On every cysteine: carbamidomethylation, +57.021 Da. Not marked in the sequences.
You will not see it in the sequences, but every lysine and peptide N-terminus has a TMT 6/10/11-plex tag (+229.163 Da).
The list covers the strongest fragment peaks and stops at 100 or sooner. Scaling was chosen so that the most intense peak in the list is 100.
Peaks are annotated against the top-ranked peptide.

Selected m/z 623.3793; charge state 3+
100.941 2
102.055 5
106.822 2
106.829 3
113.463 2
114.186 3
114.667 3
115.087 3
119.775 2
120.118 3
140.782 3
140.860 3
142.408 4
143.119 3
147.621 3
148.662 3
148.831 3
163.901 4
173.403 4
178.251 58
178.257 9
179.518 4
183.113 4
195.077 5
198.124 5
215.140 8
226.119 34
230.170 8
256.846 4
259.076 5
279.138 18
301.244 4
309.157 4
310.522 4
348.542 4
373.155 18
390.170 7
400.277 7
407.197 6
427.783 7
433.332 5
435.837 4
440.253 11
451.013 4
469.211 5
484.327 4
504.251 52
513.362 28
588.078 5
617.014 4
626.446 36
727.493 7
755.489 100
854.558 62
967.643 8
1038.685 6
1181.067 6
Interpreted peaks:
279.138 y(2) +M[Oxidation]L
407.197 y(3) +Q
504.251 y(4) +P
400.277 b(2) +VA
513.362 b(3) +L
626.446 b(4) +L
755.489 b(5) +E
854.558 b(6) +V
967.643 b(7) +L
1038.685 b(8) +A
215.140 y(2)-CH4SO
390.170 y(3)-NH3
440.253 y(4)-CH4SO
301.244 a(1)
727.493 a(5)
198.124 internal-PQ-CO
226.119 internal-PQ
373.155 internal-PQM[Oxidation]
102.055 E immonium
230.170 tag ion
First choice: VALLEVLAVGAVPQM[Oxidation]L
Reliability: 0.99
Formula: C83[13C]4H151N18[15N]O23S
Monoisotopic mass: 1867.1055 Da
Error: +5.6 ppm
Share of listed intensity explained: 68%
Protein match: PurM-like N-terminal domain-containing protein (Dhaf_3890, B8FSB8)
Position in protein: 51-66
Neutral mass: 1867.116 Da
Peptide ends: one end was not made by the enzyme
Stretches of unproven order: V1-A2, V9-V12, M15-L16

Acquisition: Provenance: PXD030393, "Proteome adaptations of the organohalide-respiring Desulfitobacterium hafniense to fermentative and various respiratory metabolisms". The sample comes from Desulfitobacterium hafniense DCB-2. Experimental condition: strain: DCB-2; material: cells; extract: OFF-Gel peptide fraction; fraction: 01. The digesting enzyme was trypsin. Run on Orbitrap Fusion Lumos, fragmented with HCD.